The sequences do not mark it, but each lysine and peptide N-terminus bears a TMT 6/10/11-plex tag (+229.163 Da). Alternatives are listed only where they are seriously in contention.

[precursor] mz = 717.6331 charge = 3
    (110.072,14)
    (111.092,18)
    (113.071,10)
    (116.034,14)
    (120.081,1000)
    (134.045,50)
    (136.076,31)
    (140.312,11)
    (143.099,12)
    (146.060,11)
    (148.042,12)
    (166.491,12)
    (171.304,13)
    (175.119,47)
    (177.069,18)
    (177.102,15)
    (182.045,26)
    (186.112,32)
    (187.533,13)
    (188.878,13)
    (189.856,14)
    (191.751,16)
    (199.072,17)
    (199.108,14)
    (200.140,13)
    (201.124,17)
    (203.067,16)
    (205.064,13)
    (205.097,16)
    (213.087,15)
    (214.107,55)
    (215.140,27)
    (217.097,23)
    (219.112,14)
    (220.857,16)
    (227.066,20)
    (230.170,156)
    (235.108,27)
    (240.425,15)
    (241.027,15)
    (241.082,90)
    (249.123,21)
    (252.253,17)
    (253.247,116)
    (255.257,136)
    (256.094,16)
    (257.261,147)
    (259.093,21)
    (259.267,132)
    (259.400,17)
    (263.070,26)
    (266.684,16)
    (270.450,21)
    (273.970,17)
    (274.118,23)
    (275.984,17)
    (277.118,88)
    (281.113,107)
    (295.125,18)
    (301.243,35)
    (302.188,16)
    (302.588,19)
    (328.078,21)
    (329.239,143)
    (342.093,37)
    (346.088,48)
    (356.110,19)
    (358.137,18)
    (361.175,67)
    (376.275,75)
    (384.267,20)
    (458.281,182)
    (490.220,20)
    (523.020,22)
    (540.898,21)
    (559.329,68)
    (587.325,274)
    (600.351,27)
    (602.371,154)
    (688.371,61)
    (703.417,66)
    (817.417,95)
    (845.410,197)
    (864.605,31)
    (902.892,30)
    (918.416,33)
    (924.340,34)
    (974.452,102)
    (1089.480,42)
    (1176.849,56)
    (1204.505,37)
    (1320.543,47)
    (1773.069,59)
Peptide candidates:
* VEEEEEDDDM[Oxidation]GFSLFD, probability 99%
Modifications: oxidation on M10 | Molecular formula: C88[13C]4H132N17[15N]O39S | Mass error: +2.3 ppm | Share of listed intensity explained: 55% | Source protein: 60S acidic ribosomal protein P3 (KIW84_071542, A0A9D4ZW65) | Position in protein: 239-254 | Observed mass: 2149.877 Da
Fragment matches:
134.045	y1
281.113	y2
329.239	b1
458.281	b2
587.325	b3
845.410	b5
974.452	b6
1089.480	b7
1204.505	b8
116.034	y1-18
301.243	a1
559.329	a3
817.417	a5
177.069	internal-M[Oxidation]G-28
177.102	internal-GF-28
201.124	internal-SL
205.064	internal-M[Oxidation]G
205.097	internal-GF
217.097	internal-FS-18
235.108	internal-FS
241.082	internal-EE-18
259.093	internal-EE
263.070	internal-DM[Oxidation]
346.088	internal-DDD
120.081	immonium F
230.170	tag ion

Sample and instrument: The material is from Lathyrus oleraceus subsp. oleraceus. Sample details: material: seed protein isolate. The proteins had been digested by trypsin. For these measurements the instrument was Q Exactive.